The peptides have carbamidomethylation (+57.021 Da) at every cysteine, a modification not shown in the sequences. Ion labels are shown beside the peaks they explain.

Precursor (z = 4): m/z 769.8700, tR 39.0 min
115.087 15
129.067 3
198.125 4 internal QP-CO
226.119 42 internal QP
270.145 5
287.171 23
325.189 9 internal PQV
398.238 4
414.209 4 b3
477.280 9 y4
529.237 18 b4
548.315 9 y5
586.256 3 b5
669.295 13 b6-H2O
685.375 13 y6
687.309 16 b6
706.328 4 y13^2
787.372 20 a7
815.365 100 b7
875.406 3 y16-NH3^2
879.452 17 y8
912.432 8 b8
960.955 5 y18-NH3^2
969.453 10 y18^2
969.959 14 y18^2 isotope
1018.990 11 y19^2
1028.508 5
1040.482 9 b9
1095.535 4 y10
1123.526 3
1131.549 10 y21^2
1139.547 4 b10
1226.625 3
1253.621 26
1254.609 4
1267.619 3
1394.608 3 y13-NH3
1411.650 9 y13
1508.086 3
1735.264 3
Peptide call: RQEDGTQPQVNGQQVGCVTDGHHASSRK [confident, 99%]
Mods: only the fixed ones; Elemental formula: C122H198N46O46S; Explained intensity: 79%; Backbone bonds with an ion: 14 of 27

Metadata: Species of origin: Homo sapiens. Sample conditions: strain: HEK293T; material: cells; method: Q Exactive, data-dependent MS/MS. The protease here was trypsin. Fragmentation = HCD.